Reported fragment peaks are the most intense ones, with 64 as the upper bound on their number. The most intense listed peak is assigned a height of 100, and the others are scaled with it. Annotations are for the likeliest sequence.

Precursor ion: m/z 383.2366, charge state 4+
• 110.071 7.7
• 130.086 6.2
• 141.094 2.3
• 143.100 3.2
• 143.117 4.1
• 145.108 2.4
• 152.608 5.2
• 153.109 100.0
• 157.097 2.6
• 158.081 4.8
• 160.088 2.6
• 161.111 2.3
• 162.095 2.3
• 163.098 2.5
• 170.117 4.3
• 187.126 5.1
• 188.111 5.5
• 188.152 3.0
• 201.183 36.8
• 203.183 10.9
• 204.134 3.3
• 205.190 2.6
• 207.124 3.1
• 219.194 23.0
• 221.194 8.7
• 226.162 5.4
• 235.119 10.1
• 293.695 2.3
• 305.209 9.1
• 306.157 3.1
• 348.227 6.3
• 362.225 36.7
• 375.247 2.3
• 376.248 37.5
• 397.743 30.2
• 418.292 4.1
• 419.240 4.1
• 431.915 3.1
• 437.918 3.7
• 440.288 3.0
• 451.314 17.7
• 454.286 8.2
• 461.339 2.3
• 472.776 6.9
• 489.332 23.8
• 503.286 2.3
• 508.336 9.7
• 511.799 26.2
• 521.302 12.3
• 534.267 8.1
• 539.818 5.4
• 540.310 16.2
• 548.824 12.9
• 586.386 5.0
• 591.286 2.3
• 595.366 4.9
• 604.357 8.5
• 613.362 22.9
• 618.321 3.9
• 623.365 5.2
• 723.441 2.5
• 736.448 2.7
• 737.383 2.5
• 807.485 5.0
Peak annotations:
ion	m/z
y1	451.31
y1²⁺	226.16
y2	508.34
y3	623.37
y4	736.45
y5	807.49
y6²⁺	472.78
y7²⁺	521.30
b1	376.25
b2	489.33
b3	586.39
b4	723.44
b4²⁺	362.23
b5²⁺	397.74
b6²⁺	454.29
b7²⁺	511.80
b8²⁺	540.31
a2	461.34
PH-CO internal	207.12
PH internal	235.12
PHA internal	306.16
LPHA internal	419.24
PHALD internal	534.27
PHALDG internal	591.29
immonium H	110.07
intact tag	305.21
What it could be: {"[+304.2054]-ALPHALDGK[+304.2054]": "99%"}
Protein: BHLH domain-containing protein (PTTT1_LOCUS23165, A0A8J9SM20); Residues: 130-138; Protein's organism: Phaeodactylum tricornutum; Residues the ladder does not order: none

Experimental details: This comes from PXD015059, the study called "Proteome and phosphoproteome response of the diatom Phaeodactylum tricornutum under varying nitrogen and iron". The sample was taken from Phaeodactylum tricornutum. The diatom Phaeodactylum tricornutum was grown under varying iron levels over a diel cycle, or under short-term nitrogen changes with different nitrogen sources. The proteome and phosphoproteome were profiled with iTRAQ labelling to find phosphorylation changes tied to nutrient status. Sample conditions: material: cells. The sample was digested using trypsin. Mass spectrometer used: LTQ Orbitrap Velos.